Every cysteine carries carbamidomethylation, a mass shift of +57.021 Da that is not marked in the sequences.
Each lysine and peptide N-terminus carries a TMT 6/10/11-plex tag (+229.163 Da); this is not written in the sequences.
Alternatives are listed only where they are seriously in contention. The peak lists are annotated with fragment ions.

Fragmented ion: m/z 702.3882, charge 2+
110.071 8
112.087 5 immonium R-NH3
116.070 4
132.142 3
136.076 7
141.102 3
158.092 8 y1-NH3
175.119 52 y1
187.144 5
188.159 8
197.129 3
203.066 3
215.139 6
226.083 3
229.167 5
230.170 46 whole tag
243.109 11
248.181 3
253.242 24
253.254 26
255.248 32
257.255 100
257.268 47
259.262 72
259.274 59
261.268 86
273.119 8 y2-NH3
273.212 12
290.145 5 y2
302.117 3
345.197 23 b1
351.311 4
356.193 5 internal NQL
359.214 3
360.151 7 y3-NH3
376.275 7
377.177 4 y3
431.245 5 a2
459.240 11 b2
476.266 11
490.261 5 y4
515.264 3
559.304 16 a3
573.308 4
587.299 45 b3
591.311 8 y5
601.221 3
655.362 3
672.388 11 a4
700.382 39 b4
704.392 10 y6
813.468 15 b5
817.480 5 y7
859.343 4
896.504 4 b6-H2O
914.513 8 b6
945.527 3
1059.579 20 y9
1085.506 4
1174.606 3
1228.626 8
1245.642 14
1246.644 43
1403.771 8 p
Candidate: DNQLITISN[+0.9840]R, 99%
Modified residues: deamidation on N9
Elemental formula: C56[13C]4H103N16[15N]O21
Calculated monoisotopic mass: 1402.7619 Da
Precursor mass error: -0.0 ppm
Explained intensity: 36%
Protein: Obscurin-RhoGEF (MGAL_10B050380, A0A8B6D3Z8)
Neutral mass: 1402.762 Da
Stretches of unproven order: none

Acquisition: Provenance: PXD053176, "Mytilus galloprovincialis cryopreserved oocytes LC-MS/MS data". This one is from Mytilus galloprovincialis. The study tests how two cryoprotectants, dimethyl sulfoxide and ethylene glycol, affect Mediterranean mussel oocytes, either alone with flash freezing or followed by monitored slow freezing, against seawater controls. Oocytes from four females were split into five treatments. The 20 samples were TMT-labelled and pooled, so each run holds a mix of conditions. Sample conditions: material: oocytes; multiplexed conditions: seawater control, DMSO 1.5 M, ethylene glycol 1.5 M, each cryoprotectant with flash freezing or monitored slow freezing; fraction: 3. Proteolysis was carried out with trypsin. Spectra from LTQ Orbitrap Elite.